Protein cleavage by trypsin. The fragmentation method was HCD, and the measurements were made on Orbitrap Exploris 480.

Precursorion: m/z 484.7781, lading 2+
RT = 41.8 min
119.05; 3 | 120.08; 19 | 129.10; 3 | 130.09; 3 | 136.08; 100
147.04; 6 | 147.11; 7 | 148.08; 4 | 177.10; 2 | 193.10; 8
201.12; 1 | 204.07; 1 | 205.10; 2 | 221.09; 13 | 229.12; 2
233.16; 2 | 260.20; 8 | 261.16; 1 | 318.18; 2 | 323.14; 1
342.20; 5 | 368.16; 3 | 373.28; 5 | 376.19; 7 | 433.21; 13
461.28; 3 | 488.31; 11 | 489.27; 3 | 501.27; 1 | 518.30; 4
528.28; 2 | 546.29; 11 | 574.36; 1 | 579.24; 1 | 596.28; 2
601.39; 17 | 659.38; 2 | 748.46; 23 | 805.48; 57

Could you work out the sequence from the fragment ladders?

Precursor m/z 484.7781 at 2+ works out to 967.542 Da neutral mass.

The y series is read from the C-terminus and starts from water plus a proton (19.018):
y1 147.11: +128.09 = K
y2 260.20: +113.09 = L/I
y3 373.28: +113.08 = L/I
y4 488.31: +115.03 = D
y5 601.39: +113.08 = L/I
y6 748.46: +147.07 = F
y7 805.48: +57.02 = G
Gap between the last y ion and the whole peptide (MH+): 163.07 = Y

b series read N-terminus first; origin at a proton (1.007):
b2 221.09: +220.08 = a gap consistent with G + Y
b3 368.16: +147.07 = F

YGFLDIIK, calculated mass 967.538 Da, is the peptide that was matched. These steps cannot tell L from I.

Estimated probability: 0.99
Labelled peaks:
y1 +K 147.11
y2 +I 260.20
y3 +I 373.28
y4 +D 488.31
y5 +L 601.39
y6 +F 748.46
y7 +G 805.48
b2 +YG 221.09
b3 +F 368.16
y1-H2O 129.10
y1-NH3 130.09
a2 193.10
int(GF-CO) 177.10
int(LD-CO) 201.12
int(GF) 205.10
int(LD) 229.12
int(FL-CO) 233.16
int(FL) 261.16
int(GFL) 318.18
int(LDI) 342.20
int(FLD) 376.19
int(GFLD) 433.21
int(FLDI) 489.27
immonium F 120.08
immonium Y 136.08